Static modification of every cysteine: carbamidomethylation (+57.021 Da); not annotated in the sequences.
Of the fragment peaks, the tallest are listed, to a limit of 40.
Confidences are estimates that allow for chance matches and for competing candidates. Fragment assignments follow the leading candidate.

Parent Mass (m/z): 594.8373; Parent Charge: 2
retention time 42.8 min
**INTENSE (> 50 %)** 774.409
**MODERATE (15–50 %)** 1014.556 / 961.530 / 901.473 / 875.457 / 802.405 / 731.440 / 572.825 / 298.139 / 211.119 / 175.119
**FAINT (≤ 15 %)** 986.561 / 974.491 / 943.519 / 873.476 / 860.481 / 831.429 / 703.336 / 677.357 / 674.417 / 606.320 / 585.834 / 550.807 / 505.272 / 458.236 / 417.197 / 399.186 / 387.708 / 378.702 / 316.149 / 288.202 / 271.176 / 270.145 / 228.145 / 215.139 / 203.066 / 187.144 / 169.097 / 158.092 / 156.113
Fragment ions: 158.092 y1-NH3+, 175.119 y1+, 211.119 b2-NH3+, 228.145 b2+, 271.176 y2-NH3+, 288.202 y2+, 458.236 b4+, 550.807 y10-NH3++, 585.834 p-H2O++, 674.417 y6+, 703.336 b7+, 731.440 y7+, 802.405 b8+, 860.481 y8+, 873.476 a9+, 901.473 b9+, 943.519 y9-H2O+, 961.530 y9+, 986.561 a10+, 1014.556 b10+
Matches:
* ARTEGTSVVLR | 0.99
Mods: none | Elemental formula: C49H89N17O17 | Calculated mass: 1187.6622 Da | Mass error: -1.8 ppm | Source protein: Carboxyl-terminal protease family protein (SPO3812, Q5LLV9) | Location: 192-202 | Species: Ruegeria pomeroyi | Order taken from the database: A1-R2, T6-S7
Looks chimeric with: DSITPATTGATR, 2+, precursor 595.80. Ions: 203.066 b2+, 316.149 b3+, 417.197 b4+, 505.272 y5+, 606.320 y6+, 677.357 y7+, 774.409 y8+, 875.457 y9+

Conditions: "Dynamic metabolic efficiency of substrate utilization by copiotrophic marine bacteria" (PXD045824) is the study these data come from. The study covers Alteromonas macleodii and Ruegeria pomeroyi DSS-3. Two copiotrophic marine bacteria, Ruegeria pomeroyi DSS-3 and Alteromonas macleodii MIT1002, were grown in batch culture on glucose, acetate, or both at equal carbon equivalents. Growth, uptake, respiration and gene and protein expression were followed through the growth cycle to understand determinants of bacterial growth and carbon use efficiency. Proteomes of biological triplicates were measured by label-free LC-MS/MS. Sample conditions: strain: DSS-3; material: cells; medium: acetate. Protease for the digest: trypsin. Spectra from Orbitrap Fusion.